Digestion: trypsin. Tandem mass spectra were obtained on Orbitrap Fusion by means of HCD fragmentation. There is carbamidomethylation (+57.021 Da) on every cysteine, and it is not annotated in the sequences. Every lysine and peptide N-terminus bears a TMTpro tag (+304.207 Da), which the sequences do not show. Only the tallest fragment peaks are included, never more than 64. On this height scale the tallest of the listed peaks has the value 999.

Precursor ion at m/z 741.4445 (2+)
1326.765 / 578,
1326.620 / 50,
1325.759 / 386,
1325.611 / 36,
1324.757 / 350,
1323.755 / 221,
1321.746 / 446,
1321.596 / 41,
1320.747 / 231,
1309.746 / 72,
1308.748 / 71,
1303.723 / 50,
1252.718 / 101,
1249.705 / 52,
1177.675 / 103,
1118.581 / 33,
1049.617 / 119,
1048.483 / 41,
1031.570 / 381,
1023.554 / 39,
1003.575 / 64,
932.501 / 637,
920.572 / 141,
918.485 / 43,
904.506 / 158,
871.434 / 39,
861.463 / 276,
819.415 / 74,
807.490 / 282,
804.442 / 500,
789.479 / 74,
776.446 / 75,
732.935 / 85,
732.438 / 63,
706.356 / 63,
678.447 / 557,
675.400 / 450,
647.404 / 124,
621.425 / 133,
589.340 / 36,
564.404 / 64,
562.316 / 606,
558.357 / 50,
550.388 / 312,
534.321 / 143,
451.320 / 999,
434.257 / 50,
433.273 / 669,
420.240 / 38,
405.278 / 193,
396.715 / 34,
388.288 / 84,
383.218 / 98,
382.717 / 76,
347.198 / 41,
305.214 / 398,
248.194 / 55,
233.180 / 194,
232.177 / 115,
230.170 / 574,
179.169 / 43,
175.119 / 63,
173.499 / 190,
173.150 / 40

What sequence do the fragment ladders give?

The precursor sits at m/z 741.4445 with charge 2+, so the neutral mass is 1480.874 Da.

y ions: C-terminus first, starting mass water plus a proton (19.018):
y1 451.320: +432.302 = K(+304.21)
y2 564.404: +113.084 = L/I
y3 678.447: +114.043 = N
y4 807.490: +129.043 = E
y5 920.572: +113.082 = L/I
y6 1049.617: +129.045 = E
Final y -> MH+: 432.26 = Q with the terminal +304.21

Series: b; read from: N-terminus; start: a proton (1.007):
b1 433.273: +432.266 = Q with the terminal +304.21
b2 562.316: +129.043 = E
b3 675.400: +113.084 = L/I
b4 804.442: +129.042 = E
b5 918.485: +114.043 = N
b6 1031.570: +113.085 = L/I
Going from the last b ion to the whole peptide (MH+ minus water): 432.30 = K(+304.21)

The peptide QELENLK is the match, with a theoretical mass of 1480.875 Da. The mass differences alone cannot distinguish L from I.

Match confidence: very strong, 99%
Peak labels: intact tag = 305.214 | a1 = 405.278 | b1 = 433.273 | y1 = 451.320 | a2 = 534.321 | b2 = 562.316 | y2 = 564.404 | a3 = 647.404 | b3 = 675.400 | y3 = 678.447 | parent-18^2+ = 732.438 | parent-17^2+ = 732.935 | a4 = 776.446 | y4-18 = 789.479 | b4 = 804.442 | y4 = 807.490 | b5 = 918.485 | y5 = 920.572 | a6 = 1003.575 | b6 = 1031.570 | y6 = 1049.617